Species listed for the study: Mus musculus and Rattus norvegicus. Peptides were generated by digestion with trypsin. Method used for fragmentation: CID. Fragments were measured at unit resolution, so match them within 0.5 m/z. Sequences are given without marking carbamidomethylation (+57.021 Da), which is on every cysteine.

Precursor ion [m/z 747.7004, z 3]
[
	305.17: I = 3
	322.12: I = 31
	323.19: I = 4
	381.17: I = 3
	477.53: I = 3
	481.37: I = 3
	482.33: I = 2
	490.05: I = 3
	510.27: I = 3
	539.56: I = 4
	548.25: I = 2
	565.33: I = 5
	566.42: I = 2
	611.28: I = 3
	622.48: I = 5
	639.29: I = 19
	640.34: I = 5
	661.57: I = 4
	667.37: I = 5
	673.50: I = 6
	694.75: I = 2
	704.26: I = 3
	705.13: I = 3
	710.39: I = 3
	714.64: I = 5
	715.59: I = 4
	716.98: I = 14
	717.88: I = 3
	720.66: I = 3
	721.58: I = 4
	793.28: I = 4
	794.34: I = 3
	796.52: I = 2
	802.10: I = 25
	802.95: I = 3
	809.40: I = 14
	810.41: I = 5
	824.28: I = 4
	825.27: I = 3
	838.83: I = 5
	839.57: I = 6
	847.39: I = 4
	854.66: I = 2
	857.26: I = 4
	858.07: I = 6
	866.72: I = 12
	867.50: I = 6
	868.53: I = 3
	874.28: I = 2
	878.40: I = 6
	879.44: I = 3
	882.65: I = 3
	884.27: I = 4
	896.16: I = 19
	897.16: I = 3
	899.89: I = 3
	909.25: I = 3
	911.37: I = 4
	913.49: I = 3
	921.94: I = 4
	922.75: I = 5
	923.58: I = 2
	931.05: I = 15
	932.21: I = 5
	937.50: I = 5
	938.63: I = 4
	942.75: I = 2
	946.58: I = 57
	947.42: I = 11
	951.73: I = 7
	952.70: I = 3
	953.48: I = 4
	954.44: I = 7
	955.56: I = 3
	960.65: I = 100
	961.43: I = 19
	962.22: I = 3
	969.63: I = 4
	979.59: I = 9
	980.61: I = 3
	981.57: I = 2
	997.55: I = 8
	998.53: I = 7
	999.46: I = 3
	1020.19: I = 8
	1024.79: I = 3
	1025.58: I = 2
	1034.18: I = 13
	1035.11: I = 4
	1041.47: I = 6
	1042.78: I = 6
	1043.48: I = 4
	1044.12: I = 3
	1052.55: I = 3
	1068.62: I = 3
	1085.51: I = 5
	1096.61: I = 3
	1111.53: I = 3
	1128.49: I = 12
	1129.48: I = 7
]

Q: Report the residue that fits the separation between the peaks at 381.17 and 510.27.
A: A gap of 129.10 fits glutamate (E), residue mass 129.04.

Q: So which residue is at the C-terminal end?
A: Arginine, i.e. R.

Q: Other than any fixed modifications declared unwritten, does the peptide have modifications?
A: Yes, report cyclisation to pyroglutamate on the N-terminus.

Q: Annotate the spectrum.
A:
| m/z | ion |
|---|---|
| 322.12 | y2 |
| 381.17 | b3 |
| 510.27 | b4 |
| 565.33 | y4 |
| 566.42 | y4 iso1 |
| 639.29 | b5 |
| 640.34 | b5 iso1 |
| 716.98 | y12++ |
| 802.10 | y14++ |
| 809.40 | b7 |
| 810.41 | b7 iso1 |
| 866.72 | y15++ |
| 878.40 | b8-H2O |
| 896.16 | b16++ |
| 931.05 | y16++ |
| 953.48 | y7-H2O |
| 960.65 | b17++ |
| 997.55 | b9 |
| 1034.18 | b18++ |
| 1096.61 | b10 |
| 1128.49 | y9-NH3 |
| 1129.48 | y9-NH3 iso1 |

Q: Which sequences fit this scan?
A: {"[Gln->pyro-Glu]-QIREEVASTVSSSYRNEFR": 0.99}

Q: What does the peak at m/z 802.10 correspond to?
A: The peak at m/z 802.10 belongs to y14++, i.e. the last 14 residues (VASTVSSSYRNEFR), charge 2+.

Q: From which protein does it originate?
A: Microtubule-associated protein 6 (Map6, Q7TSJ2, Mus musculus), residues 417 to 435.

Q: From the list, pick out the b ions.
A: b3, b4, b5, b7, b9, b10, b16, b17 and b18.

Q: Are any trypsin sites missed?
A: Cleavage did not occur after R3 and R15; the total is 2.